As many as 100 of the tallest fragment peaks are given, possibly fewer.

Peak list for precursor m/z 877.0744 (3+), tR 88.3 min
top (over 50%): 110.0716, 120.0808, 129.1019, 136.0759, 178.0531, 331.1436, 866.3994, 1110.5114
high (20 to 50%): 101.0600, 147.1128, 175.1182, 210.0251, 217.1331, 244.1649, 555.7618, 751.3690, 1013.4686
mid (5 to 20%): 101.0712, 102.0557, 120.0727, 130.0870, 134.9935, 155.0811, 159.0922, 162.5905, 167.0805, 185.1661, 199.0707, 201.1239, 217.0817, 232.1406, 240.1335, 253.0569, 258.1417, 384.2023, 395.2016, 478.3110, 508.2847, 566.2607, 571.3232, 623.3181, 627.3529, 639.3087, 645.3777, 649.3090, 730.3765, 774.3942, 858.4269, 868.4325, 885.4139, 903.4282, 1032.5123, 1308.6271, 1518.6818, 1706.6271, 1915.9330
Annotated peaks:
- y1 +R, 175.1182
- y2 +G, 232.1406
- y3 +Y, 395.2016
- y4 +I, 508.2847
- y5 +D, 623.3181
- y6 +Q, 751.3690
- y7 +D, 866.3994
- y8 +F, 1013.4686
- y9 +P, 1110.5114
- y9(2+), 555.7618
- b3 +VFH, 384.2023
- b7, 774.3942
- b8 +E, 903.4282
- b14, 1518.6818
- b8-H2O, 885.4139
- int(DT-H2O), 199.0707
- int(DT), 217.0817
- Imm-Q, 101.0712
- Imm-E, 102.0557
- Imm-H, 110.0716
- Imm-F, 120.0808
- Imm-Y, 136.0759
Top candidate: VFHATAFELDTDGNPFDQDIYGR as its M+1 isotope
Match confidence: high, 90%
PTMs: none
Formula: C118H166N30O39
Calculated monoisotopic mass: 2627.1928 Da
Intensity explained: 50%
Source protein: Serpin H1 (SERPINH1, P50454)
Location: 351-373
Species: Homo sapiens
Observed mass: 2628.201 Da (M+1 peak)

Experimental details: The biological material was derived from Homo sapiens. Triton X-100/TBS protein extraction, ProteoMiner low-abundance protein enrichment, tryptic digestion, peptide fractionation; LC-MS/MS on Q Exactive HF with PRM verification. The sample: material: colon tissue; method: LC-MS/MS, Q Exactive HF. Frag. method: HCD.